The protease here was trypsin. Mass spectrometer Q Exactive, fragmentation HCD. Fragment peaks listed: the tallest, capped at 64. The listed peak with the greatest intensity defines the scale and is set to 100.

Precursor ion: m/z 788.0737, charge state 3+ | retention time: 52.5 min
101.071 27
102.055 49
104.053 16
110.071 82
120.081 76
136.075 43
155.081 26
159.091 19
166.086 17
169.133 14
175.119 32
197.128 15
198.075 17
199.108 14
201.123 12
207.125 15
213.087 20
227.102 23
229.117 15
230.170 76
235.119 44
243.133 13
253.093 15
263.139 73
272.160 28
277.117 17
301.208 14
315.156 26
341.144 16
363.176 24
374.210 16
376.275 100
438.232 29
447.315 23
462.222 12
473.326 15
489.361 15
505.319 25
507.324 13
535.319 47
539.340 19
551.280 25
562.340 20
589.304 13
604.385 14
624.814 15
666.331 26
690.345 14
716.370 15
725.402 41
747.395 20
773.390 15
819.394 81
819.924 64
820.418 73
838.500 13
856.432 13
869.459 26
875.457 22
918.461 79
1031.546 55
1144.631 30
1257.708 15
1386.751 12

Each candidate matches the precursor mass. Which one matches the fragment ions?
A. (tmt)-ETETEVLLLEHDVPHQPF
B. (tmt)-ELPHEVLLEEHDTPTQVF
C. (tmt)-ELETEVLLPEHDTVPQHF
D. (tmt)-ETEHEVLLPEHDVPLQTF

Result: A, (tmt)-ETETEVLLLEHDVPHQPF. Tally of matched b and y ions: 12 for A, 1 for B, 1 for C and 2 for D.

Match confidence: firm, 99%
Matched peaks:
101.071 → imm(Q)
102.055 → imm(E)
110.071 → imm(H)
120.081 → imm(F)
166.086 → y1
230.170 → intact tag
263.139 → y2
363.176 → int. PHQ
589.304 → b3
690.345 → b4
819.394 → b5
819.924 → b12(2+)
820.418 → b12(2+) isotope
869.459 → b13(2+)
918.461 → b6
1031.546 → b7
1144.631 → b8
1257.708 → b9
1386.751 → b10